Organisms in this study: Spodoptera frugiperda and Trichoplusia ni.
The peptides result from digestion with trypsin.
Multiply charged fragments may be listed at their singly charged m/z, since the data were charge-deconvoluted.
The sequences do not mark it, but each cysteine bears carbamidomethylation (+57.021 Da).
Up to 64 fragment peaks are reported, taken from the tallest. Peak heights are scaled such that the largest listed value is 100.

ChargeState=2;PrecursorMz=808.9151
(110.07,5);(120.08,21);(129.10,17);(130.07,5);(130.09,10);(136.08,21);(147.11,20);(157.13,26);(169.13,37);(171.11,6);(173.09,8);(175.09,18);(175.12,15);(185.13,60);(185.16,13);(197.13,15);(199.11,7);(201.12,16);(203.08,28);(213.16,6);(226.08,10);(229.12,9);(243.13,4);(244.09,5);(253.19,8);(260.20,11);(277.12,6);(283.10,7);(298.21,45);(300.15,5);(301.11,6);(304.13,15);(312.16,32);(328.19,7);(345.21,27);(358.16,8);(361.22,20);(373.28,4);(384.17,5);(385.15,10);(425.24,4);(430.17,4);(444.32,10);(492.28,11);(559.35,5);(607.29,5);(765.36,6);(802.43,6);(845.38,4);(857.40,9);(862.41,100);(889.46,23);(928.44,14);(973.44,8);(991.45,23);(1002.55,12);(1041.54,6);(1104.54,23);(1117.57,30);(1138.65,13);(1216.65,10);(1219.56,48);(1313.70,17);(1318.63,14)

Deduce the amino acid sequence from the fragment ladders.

Precursor: m/z 808.9151; charge: 2+; neutral mass: 1615.816 Da.

y fragments, read from the C-terminus, starting with one water and one proton (19.018):
y1 147.11: +128.09 = K
y2 260.20: +113.09 = L/I
y3 373.28: +113.08 = L/I
y4 444.32: +71.04 = A
y5 559.35: +115.03 = D
y7 802.43: +243.08 = a gap, perhaps D + Q, or E + N
y8 889.46: +87.03 = S
y9 1002.55: +113.09 = L/I
y10 1117.57: +115.02 = D
y11 1216.65: +99.08 = V
y12 1313.70: +97.05 = P
Remainder from the last y ion to MH+: 303.12 = a gap, perhaps M(+15.99) + R

From a start of one proton (1.007), the b ions read from the N-terminal end:
b2 203.08: +202.07 = a gap, perhaps A + M, or D + S
b3 304.13: +101.05 = T

Putting the steps together: [gap 202.07]TPVDLS[gap 243.08]DALLK. This is not a full sequence. I and L are not distinguished.

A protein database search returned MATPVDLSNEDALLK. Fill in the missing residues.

- MA: calculated 202.078, observed 202.07
- NE: calculated 243.086, observed 243.08
Its calculated mass is 1615.813 Da, and the precursor gives 1615.816.

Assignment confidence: very strong
Annotated peaks: 147.11 y1, 260.20 y2, 373.28 y3, 444.32 y4, 559.35 y5, 802.43 y7, 889.46 y8, 1002.55 y9, 1117.57 y10, 1216.65 y11, 1313.70 y12, 203.08 b2, 304.13 b3, 129.10 y1-18, 130.09 y1-17, 175.09 a2, 298.21 internal ALL, 300.15 internal DAL, 312.16 internal PVD, 328.19 internal VDL, 425.24 internal PVDL